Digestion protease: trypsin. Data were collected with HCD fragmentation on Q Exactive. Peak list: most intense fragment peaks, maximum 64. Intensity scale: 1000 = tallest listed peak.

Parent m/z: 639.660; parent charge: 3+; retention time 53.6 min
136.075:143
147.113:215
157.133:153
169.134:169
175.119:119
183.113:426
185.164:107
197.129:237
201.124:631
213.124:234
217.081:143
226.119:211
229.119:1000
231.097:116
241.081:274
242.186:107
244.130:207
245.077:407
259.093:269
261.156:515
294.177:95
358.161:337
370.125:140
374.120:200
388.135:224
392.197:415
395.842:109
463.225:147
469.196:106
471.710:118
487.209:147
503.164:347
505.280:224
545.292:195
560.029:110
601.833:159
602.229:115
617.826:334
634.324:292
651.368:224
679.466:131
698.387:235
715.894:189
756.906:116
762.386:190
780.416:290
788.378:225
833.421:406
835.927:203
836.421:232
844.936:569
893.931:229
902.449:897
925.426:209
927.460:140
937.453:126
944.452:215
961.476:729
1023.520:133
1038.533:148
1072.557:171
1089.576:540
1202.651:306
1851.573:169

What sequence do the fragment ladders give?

The neutral mass of the precursor (m/z 639.660, 3+) is 1915.958 Da.

The y series goes from the C-terminus, and its starting value is water plus a proton (19.018):
y1 147.113: +128.095 = K
y2 261.156: +114.043 = N
y3 392.197: +131.041 = M
y4 505.280: +113.083 = L/I
y5 634.324: +129.044 = E
y6 762.386: +128.062 = Q
y7 833.421: +71.035 = A
y8 961.476: +128.055 = Q
y9 1089.576: +128.100 = K
y10 1202.651: +113.075 = L/I
Between the last y ion and the whole peptide (MH+): 714.31 = an unresolved gap

With a proton (1.007) as the starting point, the b ladder from the N-terminus reads:
b2 229.119: +228.112 = a gap that fits D + L/I, or E + V, or M + P (order open)
b3 358.161: +129.042 = E
b4 487.209: +129.048 = E

Joining the ladders at b 487.209 and y 1202.651: 228.11 = a gap that fits D + L/I, or E + V, or M + P (order open)

Sequence with mass gaps: [228.112]EE[228.11]LKQAQELMNK. Mass does not tell L from I, so L stands for either.

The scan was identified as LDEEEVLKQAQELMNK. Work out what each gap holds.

228.112 = LD (calculated 228.111)
228.11 = EV (calculated 228.111)
Peptide mass: 1915.956 Da (calculated).

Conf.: 99%
Identified fragments: y1 (147.113); a2 (201.124); int DE-CO (217.081); b2 (229.119); int EE-CO (231.097); int EE-H2O (241.081); int LK (242.186); y2-NH3 (244.130); int DE (245.077); int EE (259.093); y2 (261.156); b3 (358.161); int EEE-H2O (370.125); int DEE (374.120); int EEE (388.135); y3 (392.197); b4-H2O (469.196); b4 (487.209); int DEEE (503.164); y4 (505.280); y9(2+) (545.292); y10(2+) (601.833); y5 (634.324); y11(2+) (651.368); y12(2+) (715.894); y6 (762.386); y13(2+) (780.416); y7 (833.421); y14-H2O(2+) (835.927); y14-NH3(2+) (836.421); y14(2+) (844.936); y15-NH3(2+) (893.931); y15(2+) (902.449); y8-NH3 (944.452); y8 (961.476); y9-NH3 (1072.557); y9 (1089.576); y10 (1202.651)